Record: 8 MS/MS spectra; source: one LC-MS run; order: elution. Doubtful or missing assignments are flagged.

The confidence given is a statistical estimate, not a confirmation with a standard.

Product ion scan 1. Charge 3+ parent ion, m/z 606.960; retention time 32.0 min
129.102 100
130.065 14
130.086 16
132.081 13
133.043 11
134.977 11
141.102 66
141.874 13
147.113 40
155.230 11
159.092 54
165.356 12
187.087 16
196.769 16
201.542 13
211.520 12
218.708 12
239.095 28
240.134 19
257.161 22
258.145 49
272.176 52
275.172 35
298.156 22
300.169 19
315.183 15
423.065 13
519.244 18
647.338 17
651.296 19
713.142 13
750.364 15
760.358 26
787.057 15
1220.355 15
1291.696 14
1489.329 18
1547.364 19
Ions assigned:
y1-H2O: 129.102
imm(W): 159.092
a2: 272.176
y2-NH3: 258.145
y1: 147.113
y2: 275.172
y12^2+: 760.358
y2-H2O: 257.161
b2: 300.169
y4: 519.244
y5: 647.338
y3-NH3^2+: 187.087
y1-NH3: 130.086
Candidate: LWKEEDGQWKEDQK
Posterior probability: 90%
Lower-ranked matches: nothing close
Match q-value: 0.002

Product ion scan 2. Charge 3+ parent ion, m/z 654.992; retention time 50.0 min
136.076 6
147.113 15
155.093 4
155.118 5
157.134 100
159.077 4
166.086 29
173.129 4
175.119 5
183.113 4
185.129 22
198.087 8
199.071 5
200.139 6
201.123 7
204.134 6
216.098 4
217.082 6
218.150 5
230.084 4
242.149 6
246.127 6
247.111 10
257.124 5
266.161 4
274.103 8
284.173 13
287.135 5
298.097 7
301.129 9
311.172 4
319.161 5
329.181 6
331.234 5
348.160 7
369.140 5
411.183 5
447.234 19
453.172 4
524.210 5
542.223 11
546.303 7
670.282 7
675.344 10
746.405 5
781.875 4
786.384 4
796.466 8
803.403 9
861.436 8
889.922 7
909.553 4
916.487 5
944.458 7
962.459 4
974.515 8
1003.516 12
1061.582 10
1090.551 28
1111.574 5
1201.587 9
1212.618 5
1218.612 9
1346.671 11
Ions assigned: nothing assigned
Candidate: none found

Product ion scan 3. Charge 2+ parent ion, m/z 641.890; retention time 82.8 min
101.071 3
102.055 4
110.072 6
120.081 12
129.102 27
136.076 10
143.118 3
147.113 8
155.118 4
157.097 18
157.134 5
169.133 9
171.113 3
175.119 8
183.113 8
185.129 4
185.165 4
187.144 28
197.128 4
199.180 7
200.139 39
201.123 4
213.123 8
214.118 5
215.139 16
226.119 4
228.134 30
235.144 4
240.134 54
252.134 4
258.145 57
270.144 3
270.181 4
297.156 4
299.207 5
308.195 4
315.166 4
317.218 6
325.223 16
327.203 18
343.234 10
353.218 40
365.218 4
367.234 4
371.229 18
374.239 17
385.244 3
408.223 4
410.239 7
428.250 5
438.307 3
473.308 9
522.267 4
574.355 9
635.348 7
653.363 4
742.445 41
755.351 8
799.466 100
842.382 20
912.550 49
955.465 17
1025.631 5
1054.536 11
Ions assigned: nothing assigned
Candidate: no peptide assigned
Several fragments fit a peptide of similar m/z: NIVLSGGSTMFR/2 at m/z 641.34, with y1 175.119, b2 228.134, b3 327.203, y7 755.351, y8 842.382, y9 955.465, y10 1054.536

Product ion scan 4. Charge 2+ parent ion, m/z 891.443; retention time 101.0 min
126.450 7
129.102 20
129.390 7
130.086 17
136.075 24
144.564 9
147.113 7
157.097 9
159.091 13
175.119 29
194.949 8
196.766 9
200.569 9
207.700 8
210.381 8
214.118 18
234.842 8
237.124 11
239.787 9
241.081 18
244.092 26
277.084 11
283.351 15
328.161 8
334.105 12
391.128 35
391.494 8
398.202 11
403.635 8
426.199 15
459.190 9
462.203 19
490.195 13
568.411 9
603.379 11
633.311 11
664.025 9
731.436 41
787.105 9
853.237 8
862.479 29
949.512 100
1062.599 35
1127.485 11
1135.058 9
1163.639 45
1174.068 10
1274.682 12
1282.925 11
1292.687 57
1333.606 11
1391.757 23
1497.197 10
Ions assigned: nothing assigned
Candidate: none found

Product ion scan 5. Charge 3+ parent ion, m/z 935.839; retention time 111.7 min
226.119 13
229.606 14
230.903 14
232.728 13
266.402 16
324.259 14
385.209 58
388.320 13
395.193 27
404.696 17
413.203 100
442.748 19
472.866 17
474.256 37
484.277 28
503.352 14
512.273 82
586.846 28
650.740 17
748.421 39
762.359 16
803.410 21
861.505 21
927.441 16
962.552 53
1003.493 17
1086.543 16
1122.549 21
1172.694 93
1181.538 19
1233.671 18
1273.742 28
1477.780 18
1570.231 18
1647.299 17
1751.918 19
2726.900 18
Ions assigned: nothing assigned
Candidate: no peptide assigned

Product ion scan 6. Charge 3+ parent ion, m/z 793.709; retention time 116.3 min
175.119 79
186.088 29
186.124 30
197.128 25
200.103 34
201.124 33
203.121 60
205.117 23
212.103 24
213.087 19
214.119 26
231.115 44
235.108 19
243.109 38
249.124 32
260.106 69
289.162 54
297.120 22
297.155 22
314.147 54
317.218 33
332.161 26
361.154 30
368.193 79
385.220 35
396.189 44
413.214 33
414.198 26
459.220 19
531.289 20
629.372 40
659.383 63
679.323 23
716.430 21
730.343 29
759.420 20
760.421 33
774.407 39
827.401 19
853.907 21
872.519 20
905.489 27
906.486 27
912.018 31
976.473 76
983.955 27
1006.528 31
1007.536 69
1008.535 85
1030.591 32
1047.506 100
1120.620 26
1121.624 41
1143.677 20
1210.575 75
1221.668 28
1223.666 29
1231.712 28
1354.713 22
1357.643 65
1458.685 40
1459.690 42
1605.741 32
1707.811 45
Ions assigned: nothing assigned
Candidate: unknown

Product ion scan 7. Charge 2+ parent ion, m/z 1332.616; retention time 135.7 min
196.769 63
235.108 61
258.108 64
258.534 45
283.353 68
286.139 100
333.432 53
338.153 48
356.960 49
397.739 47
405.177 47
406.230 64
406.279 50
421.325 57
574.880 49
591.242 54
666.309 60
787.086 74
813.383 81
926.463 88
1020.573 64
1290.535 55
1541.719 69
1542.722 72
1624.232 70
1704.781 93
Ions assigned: nothing assigned
Candidate: no confident match

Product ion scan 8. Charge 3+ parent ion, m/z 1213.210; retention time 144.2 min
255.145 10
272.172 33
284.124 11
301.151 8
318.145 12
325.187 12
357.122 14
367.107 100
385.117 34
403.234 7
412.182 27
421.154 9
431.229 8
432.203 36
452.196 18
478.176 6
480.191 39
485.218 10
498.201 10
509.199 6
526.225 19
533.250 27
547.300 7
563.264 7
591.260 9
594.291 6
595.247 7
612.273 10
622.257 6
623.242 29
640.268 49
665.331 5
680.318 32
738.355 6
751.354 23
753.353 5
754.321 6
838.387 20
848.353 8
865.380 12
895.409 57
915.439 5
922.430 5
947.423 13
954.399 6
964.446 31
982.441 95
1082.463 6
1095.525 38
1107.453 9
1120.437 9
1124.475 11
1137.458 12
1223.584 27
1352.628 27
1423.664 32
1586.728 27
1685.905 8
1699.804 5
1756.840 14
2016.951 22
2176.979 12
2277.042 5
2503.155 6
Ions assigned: nothing assigned
Candidate: unassigned

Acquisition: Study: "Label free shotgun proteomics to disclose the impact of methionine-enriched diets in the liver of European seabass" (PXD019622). Source species: Dicentrarchus labrax. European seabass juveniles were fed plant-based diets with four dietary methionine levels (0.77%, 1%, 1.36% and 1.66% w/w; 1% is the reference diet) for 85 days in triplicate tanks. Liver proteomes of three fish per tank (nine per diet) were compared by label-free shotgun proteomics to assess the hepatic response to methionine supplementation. Sample details: material: liver; time: 85 days of feeding. Proteolytic enzyme: trypsin. These spectra were measured on Q Exactive.